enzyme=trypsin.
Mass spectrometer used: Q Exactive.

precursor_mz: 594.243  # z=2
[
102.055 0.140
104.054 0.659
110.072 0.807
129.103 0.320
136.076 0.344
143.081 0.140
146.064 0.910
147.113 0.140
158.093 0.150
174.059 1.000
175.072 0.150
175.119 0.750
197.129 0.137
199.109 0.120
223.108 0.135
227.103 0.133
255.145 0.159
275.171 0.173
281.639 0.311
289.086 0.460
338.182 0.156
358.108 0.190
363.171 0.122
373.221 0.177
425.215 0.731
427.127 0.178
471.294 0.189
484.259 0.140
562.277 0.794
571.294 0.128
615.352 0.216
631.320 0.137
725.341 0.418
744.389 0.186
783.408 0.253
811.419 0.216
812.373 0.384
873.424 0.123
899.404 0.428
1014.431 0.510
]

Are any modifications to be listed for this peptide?
Modified: yes (acetylation on the N-terminus).

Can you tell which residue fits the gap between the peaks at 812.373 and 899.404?
A difference of 87.031 is observed; it matches serine (S), residue mass 87.032.

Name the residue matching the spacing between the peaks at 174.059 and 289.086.
A residue mass of 115.027, that of aspartate (D), matches the observed gap of 115.027.

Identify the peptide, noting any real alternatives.
[Acetyl]-MDSSYHSYR - confident

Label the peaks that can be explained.
b1 (174.059) | a1 (146.064) | Imm-H (110.072) | y4 (562.277) | y1 (175.119) | y3 (425.215) | Imm-M (104.054) | y8 (1014.431) | b2 (289.086) | y7 (899.404) | y5 (725.341) | y6 (812.373) | Imm-Y (136.076) | y4^2 (281.639) | b3-H2O (358.108) | y2 (338.182) | y1-NH3 (158.093) | int. SS (175.072) | y5^2 (363.171)

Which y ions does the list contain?
y1, y2, y3, y4, y5, y6, y7 and y8.

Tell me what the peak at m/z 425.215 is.
m/z 425.215 is identified as y3, representing the last 3 residues (SYR), charge 1+.

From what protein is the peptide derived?
Arsenite resistance protein Ars2 (NCU02800, Q7SEL2), residues 1 to 9.

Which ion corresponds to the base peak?
m/z 174.059, ion b1, the first residue (M), charge 1+.